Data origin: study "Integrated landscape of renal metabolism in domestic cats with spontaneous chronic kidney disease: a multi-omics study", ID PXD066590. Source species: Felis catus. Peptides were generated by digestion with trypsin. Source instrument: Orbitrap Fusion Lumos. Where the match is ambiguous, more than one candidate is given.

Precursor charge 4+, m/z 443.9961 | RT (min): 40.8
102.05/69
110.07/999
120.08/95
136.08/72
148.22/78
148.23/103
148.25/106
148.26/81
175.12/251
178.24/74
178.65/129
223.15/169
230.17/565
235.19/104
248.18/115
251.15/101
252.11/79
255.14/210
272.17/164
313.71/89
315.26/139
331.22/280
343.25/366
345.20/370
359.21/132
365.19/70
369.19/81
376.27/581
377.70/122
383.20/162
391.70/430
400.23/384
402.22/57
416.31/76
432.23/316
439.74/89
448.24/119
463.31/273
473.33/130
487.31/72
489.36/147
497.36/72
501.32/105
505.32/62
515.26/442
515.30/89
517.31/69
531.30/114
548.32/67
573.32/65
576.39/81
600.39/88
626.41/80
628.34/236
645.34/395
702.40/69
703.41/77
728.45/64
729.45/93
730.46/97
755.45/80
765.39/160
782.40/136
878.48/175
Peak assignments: 175.12: y1 +R; 272.17: y2 +P; 400.23: y3 +Q; 515.26: y4 +D; 628.34: y5 +I; 383.20: y6^2+ +H; 878.48: y7 +I; 345.20: b1 +[TMT6plex]-N[Deamidated]; 432.23: b2 +S; 531.30: b3 +V; 645.34: b4 +N; 782.40: b5 +H; 391.70: b5^2+; 448.24: b6^2+ +I; 573.32: b8^2+ +IH; 255.14: y2-NH3; 439.74: prec-NH3^4+; 223.15: int. HI-CO; 251.15: int. HI; 252.11: int. NH; 365.19: int. NHI; 110.07: Imm-H; 230.17: whole tag
Proposed sequence: [TMT6plex]-N[Deamidated]SVNHIIHIDQPR
Confidence: 99%
Molecular formula: C74[13C]4H126N23[15N]O23; Calculated mass: 1771.9532 Da; Error: +1.2 ppm; Matched intensity: 55%; Backbone bonds with an ion: 12 of 12; Organism: Felis catus; Stretches of unproven order: none